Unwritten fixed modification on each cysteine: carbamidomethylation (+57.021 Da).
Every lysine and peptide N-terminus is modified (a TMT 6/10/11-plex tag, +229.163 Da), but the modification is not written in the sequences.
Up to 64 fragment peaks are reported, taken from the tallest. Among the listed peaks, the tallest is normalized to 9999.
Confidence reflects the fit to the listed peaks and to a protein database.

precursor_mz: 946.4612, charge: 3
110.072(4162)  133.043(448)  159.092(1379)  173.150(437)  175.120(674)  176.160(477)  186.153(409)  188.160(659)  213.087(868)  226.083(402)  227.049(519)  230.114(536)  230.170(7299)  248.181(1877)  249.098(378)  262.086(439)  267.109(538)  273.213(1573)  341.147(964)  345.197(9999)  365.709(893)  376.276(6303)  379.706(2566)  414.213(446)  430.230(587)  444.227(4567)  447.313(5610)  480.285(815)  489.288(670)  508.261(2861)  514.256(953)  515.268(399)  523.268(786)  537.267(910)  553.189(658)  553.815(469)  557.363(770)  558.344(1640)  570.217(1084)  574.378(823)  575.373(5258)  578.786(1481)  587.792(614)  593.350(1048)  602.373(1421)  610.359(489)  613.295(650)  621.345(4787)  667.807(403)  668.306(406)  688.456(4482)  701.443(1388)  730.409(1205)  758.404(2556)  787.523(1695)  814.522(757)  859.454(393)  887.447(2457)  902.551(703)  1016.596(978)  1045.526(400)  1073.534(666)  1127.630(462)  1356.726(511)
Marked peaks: 110.072 [imm. H], 133.043 [imm. C(cam)], 159.092 [imm. W], 213.087 [internal-PD], 230.170 [intact tag], 249.098 [internal-HE-H2O], 262.086 [internal-TC], 267.109 [internal-HE], 341.147 [internal-PDQ], 345.197 [b1], 376.276 [y1], 379.706 [b4^2+], 414.213 [internal-YLH], 444.227 [b5^2+], 447.313 [y2], 508.261 [b2], 537.267 [b6^2+], 557.363 [y3-H2O], 558.344 [y3-NH3], 570.217 [internal-PDQND], 575.373 [y3], 578.786 [b7-H2O^2+], 587.792 [b7^2+], 593.350 [a3], 621.345 [b3], 667.807 [b8^2+], 668.306 [b8^2+ 13C], 688.456 [y4], 730.409 [a4], 758.404 [b4], 787.523 [y5], 859.454 [a5], 887.447 [b5], 902.551 [y6], 1016.596 [y7], 1045.526 [a6], 1073.534 [b6], 1127.630 [y8-NH3], 1356.726 [y10]
Call: N[Deamidated]YLHEWTCM[Oxidation]PDQNDVIQAK (high)
Calculated mass: 2836.3566 Da | Precursor mass error: +1.8 ppm | Cleavages seen: 16 of 18 | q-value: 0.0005 | Source protein: Nebulin (Neb, A0A571BF58)

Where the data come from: The sample comes from Mus musculus. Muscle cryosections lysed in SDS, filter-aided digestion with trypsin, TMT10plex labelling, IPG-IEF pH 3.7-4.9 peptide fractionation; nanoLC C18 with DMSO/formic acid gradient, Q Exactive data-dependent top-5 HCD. The sample: strain: C57BL/6 background; material: tibialis anterior muscle; health: mixed: healthy and Duchenne muscular dystrophy models; time: 80 weeks of age; multiplexed genotypes: wild type, mdx, mdx52 (3 mice each); fraction: IEF fraction 22. The peptides come from proteins digested with trypsin. Mass spectrometer Q Exactive, fragmentation HCD.